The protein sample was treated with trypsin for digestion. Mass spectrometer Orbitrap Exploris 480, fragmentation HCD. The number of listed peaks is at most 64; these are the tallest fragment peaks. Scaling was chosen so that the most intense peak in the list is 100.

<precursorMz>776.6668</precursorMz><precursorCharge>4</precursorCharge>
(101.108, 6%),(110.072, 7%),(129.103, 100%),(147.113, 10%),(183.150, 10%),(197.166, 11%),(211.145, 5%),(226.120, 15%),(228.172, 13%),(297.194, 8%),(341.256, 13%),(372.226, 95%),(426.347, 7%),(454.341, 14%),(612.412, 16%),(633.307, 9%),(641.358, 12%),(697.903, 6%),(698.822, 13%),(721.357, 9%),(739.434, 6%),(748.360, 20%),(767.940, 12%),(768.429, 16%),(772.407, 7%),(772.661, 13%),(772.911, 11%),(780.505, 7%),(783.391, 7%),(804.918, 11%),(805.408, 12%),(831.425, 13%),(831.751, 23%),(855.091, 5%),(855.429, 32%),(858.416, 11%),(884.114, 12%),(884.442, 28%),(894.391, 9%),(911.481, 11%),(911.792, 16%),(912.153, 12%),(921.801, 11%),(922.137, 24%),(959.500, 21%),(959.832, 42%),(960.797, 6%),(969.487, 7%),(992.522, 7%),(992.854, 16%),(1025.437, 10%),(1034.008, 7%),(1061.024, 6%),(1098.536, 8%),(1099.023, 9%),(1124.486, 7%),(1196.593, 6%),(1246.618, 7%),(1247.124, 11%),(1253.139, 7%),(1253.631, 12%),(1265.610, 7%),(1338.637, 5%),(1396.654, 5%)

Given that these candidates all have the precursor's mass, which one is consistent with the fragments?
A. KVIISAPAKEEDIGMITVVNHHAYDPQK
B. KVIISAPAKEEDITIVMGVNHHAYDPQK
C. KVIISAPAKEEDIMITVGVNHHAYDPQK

Pick B, KVIISAPAKEEDITIVMGVNHHAYDPQK. b and y ions matched in the spectrum: 23 for A, 28 for B and 25 for C.

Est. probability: 0.99
Peak annotations:
y1	147.113
y3	372.226
y6	721.357
y7	858.416
y11	1265.610
y11++	633.307
y12	1396.654
y12++	698.822
y13++	748.360
y15++	855.429
y17++	969.487
y18++	1034.008
y19++	1098.536
y22++	1246.618
y22+++	831.425
y23+++	855.091
y24+++	884.114
y25+++	921.801
y26+++	959.500
y27+++	992.522
b2	228.172
b3	341.256
b4	454.341
b6	612.412
b8	780.505
b12++	641.358
b13++	697.903
b25+++	911.481
y1-H2O	129.103
b2-NH3	211.145
a1	101.108
a4	426.347
parent-NH3++++	772.407
internal PQ	226.120
internal PAK	297.194
Imm-H	110.072
parent-NH3++++ isotope	772.661
parent-NH3++++ 2nd isotope	772.911
y24+++ isotope	884.442
y25+++ isotope	922.137
y26+++ isotope	959.832
y27+++ isotope	992.854
y22++ isotope	1247.124